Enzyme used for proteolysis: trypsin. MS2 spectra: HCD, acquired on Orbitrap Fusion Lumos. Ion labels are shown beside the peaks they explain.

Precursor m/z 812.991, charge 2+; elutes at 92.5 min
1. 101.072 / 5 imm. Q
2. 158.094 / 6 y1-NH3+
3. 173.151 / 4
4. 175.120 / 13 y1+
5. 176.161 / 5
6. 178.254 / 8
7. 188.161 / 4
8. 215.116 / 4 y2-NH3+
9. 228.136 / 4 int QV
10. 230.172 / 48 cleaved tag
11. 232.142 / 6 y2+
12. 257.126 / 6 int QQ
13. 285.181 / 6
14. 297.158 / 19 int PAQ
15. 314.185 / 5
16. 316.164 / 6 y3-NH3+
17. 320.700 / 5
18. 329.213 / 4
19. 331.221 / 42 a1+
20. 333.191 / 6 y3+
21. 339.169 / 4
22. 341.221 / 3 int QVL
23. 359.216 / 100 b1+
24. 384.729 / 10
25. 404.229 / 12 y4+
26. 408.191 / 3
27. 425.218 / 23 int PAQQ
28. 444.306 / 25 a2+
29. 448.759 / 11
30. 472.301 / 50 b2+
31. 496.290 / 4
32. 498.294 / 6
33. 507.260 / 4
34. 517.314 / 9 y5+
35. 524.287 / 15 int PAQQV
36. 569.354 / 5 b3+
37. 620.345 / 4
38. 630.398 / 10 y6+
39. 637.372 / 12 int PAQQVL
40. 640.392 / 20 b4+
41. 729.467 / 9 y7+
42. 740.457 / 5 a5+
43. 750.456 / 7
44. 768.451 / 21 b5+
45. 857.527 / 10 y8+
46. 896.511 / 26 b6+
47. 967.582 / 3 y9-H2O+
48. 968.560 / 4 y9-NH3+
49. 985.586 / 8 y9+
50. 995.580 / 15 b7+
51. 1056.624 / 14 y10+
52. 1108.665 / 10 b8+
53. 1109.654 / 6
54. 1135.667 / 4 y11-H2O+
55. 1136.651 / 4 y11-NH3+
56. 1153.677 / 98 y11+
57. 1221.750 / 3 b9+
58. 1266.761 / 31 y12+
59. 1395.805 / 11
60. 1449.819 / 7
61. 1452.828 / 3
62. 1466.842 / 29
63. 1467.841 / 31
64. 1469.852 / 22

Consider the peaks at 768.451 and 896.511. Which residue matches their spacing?
Observed difference: 128.060. Matching residue: glutamine (Q). Residue mass: 128.059.

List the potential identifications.
(tmt)-ELPAQQVLLATGR, very high

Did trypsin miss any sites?
No missed cleavages.